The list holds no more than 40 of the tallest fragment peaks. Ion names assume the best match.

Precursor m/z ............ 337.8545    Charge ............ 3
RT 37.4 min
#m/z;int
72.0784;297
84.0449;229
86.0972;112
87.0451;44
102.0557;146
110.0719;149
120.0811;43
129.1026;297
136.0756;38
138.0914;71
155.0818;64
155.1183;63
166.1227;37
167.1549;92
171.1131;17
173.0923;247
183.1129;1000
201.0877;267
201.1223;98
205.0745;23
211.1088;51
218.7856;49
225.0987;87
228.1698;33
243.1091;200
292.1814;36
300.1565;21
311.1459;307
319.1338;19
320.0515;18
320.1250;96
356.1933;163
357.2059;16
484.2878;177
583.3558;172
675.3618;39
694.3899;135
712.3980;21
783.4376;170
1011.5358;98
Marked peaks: immonium E-H2O (84.0449), immonium L/I (86.0972), a1 (102.0557), immonium H (110.0719), a2 (201.1223), b2-H2O (211.1088), y2-H2O (225.0987), y2 (243.1091), y5 2+ (292.1814), b3 (300.1565), y3 (356.1933), y4 (484.2878), y5 (583.3558), y6-H2O (694.3899), y6 (712.3980), y7 (783.4376)
Top hit: EVAEVKISH (confidence 0.99)
Elemental formula: C44H74N12O15 | Calculated monoisotopic mass: 1010.5397 Da | Error: +2.0 ppm | Explained intensity: 37% | Backbone bonds with an ion: 6 of 8 | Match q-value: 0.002 | Taxon: Homo sapiens

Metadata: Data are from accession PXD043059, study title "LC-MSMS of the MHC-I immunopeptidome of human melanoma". Sample: Homo sapiens. Sample conditions: extract: MHC class I immunoprecipitated peptides. There was no protease digestion in this experiment. Note that the instrument was orbitrap.